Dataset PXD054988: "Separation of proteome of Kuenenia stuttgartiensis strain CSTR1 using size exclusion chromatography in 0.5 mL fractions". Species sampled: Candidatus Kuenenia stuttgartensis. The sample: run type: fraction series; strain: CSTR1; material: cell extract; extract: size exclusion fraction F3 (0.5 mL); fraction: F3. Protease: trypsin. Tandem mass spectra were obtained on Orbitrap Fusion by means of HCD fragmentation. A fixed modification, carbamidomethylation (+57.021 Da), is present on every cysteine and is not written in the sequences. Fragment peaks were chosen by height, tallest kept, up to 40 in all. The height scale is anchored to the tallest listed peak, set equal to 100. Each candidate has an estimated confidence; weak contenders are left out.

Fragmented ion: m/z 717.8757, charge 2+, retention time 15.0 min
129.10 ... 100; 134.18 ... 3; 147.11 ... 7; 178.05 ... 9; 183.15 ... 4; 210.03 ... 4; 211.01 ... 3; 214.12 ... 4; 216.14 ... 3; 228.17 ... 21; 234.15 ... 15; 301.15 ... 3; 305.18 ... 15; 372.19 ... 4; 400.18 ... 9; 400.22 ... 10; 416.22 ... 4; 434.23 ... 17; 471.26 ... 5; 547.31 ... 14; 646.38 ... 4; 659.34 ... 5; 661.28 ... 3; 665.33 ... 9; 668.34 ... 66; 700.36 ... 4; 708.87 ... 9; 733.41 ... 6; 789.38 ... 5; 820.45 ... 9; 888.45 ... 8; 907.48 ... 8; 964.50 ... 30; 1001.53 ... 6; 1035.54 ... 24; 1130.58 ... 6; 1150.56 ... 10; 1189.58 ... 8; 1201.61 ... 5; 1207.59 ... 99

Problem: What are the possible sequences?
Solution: VKGDAGSSSVIEASK
How sure: 99%

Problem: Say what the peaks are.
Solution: 129.10 y1-H2O | 147.11 y1 | 216.14 y2-H2O | 228.17 b2 | 234.15 y2 | 301.15 KGD internal | 305.18 y3 | 372.19 KGDA internal | 400.22 b4 | 416.22 y4-H2O | 434.23 y4 | 471.26 b5 | 547.31 y5 | 646.38 y6 | 659.34 y14-H2O^2 | 668.34 y14^2 | 708.87 parent-H2O^2 | 733.41 y7 | 789.38 b9 | 820.45 y8 | 888.45 b10 | 907.48 y9 | 964.50 y10 | 1001.53 b11 | 1035.54 y11 | 1130.58 b12 | 1150.56 y12 | 1189.58 y13-H2O | 1201.61 b13 | 1207.59 y13

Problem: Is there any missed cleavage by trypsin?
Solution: 1: after K2.

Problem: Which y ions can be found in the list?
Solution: y1, y2, y3, y4, y5, y6, y7, y8, y9, y10, y11, y12, y13 and y14.

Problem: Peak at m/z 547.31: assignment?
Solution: The ion y5 accounts for m/z 547.31: the last 5 residues (IEASK), charge 1+.

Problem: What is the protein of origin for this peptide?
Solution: DUF5666 domain-containing protein (kustb0227, Q1PUR1, Kuenenia stuttgartiensis), residues 153 to 167; it is shared, with other genes numbering 1.